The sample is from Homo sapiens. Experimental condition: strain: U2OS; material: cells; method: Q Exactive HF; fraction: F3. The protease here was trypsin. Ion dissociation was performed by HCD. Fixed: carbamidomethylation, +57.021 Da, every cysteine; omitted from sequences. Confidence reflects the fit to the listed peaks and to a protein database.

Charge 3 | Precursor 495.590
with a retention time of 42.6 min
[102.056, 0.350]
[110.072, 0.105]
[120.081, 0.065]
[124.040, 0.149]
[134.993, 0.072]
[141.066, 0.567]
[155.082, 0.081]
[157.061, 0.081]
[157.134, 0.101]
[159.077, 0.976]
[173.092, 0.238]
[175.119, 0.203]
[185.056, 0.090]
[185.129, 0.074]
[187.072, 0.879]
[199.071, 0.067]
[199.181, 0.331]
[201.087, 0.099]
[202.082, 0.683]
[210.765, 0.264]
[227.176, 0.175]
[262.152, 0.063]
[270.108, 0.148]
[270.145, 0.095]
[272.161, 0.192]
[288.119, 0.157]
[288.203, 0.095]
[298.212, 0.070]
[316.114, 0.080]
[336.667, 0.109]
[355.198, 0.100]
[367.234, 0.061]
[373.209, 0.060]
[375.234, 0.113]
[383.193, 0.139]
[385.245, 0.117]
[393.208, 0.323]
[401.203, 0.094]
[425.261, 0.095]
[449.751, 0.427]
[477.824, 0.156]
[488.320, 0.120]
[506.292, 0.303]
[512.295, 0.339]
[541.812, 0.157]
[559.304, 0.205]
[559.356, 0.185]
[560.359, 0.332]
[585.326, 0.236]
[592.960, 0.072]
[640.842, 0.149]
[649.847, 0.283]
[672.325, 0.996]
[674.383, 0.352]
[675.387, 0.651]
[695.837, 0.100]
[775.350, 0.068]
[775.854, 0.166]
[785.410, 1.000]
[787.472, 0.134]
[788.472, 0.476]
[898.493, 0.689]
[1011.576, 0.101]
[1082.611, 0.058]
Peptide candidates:
1. GEESALLLCSHIR	almost certain, 99%
Mods: only the fixed ones | Chemical formula: C62H105N19O21S | From protein: Scavenger receptor cysteine-rich domain-containing group B protein (SSC4D, Q8WTU2) | Species: Homo sapiens | Order taken from the database: G1-E2
Assignments:
[102.056, 0.350] [immonium E]
[110.072, 0.105] [immonium H]
[120.081, 0.065] [none]
[124.040, 0.149] [none]
[134.993, 0.072] [none]
[141.066, 0.567] [none]
[155.082, 0.081] [none]
[157.061, 0.081] [none]
[157.134, 0.101] [int(AL-CO)]
[159.077, 0.976] [a2]
[173.092, 0.238] [none]
[175.119, 0.203] [y1]
[185.056, 0.090] [none]
[185.129, 0.074] [int(AL)]
[187.072, 0.879] [b2]
[199.071, 0.067] [none]
[199.181, 0.331] [int(LL-CO)]
[201.087, 0.099] [none]
[202.082, 0.683] [none]
[210.765, 0.264] [none]
[227.176, 0.175] [int(LL)]
[262.152, 0.063] [none]
[270.108, 0.148] [none]
[270.145, 0.095] [none]
[272.161, 0.192] [int(SAL)]
[288.119, 0.157] [a3]
[288.203, 0.095] [y2]
[298.212, 0.070] [int(ALL)]
[316.114, 0.080] [b3]
[336.667, 0.109] [y5(2+)]
[355.198, 0.100] [none]
[367.234, 0.061] [none]
[373.209, 0.060] [none]
[375.234, 0.113] [none]
[383.193, 0.139] [none]
[385.245, 0.117] [int(SALL)]
[393.208, 0.323] [y6(2+)]
[401.203, 0.094] [int(ESAL)]
[425.261, 0.095] [y3]
[449.751, 0.427] [y7(2+)]
[477.824, 0.156] [none]
[488.320, 0.120] [none]
[506.292, 0.303] [y8(2+)]
[512.295, 0.339] [y4]
[541.812, 0.157] [y9(2+)]
[559.304, 0.205] [none]
[559.356, 0.185] [none]
[560.359, 0.332] [none]
[585.326, 0.236] [y10(2+)]
[592.960, 0.072] [none]
[640.842, 0.149] [y11-H2O(2+)]
[649.847, 0.283] [y11(2+)]
[672.325, 0.996] [y5]
[674.383, 0.352] [none]
[675.387, 0.651] [none]
[695.837, 0.100] [none]
[775.350, 0.068] [none]
[775.854, 0.166] [none]
[785.410, 1.000] [y6]
[787.472, 0.134] [none]
[788.472, 0.476] [none]
[898.493, 0.689] [y7]
[1011.576, 0.101] [y8]
[1082.611, 0.058] [y9]